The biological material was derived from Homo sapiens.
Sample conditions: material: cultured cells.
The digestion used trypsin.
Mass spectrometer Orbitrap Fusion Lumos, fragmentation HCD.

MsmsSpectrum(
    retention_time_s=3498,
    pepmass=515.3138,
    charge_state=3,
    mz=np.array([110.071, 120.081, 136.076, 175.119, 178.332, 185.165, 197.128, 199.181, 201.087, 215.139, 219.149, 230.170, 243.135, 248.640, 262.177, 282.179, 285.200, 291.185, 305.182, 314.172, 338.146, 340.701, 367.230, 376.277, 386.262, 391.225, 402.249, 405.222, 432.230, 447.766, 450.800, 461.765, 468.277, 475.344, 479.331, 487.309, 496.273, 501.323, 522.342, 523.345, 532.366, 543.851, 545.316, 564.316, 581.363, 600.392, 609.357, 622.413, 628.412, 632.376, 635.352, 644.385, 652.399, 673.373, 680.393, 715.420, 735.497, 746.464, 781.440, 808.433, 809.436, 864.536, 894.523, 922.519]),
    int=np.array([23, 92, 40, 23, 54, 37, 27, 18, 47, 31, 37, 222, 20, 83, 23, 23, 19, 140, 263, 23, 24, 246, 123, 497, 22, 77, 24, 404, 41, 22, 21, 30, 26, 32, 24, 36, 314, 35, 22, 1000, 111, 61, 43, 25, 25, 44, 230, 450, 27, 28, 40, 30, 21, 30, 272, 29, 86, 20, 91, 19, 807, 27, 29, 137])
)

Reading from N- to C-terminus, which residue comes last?
K = lysine.

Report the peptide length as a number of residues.
It contains 9 residues.

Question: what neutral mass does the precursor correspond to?
1542.920 Da, where the mass equals 3 times (m/z − 1.00728).

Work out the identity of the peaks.
110.071,imm. H
120.081,imm. F
201.087,internal AE
215.139,internal EL-CO
230.170,whole tag
243.135,internal EL
248.640,b2++
262.177,y2++
305.182,b3++
314.172,internal ELA
340.701,b4++
367.230,b1
376.277,y1
405.222,b5++
461.765,b6++
468.277,a2
496.273,b2
523.345,y2
581.363,a3
609.357,b3
622.413,y3
652.399,a4
680.393,b4
735.497,y4
781.440,a5
809.436,b5
864.536,y5
894.523,a6
922.519,b6

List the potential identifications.
[TMT6plex]-HELAEIVFK[TMT6plex] (0.99)

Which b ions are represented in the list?
b1, b2, b3, b4, b5 and b6.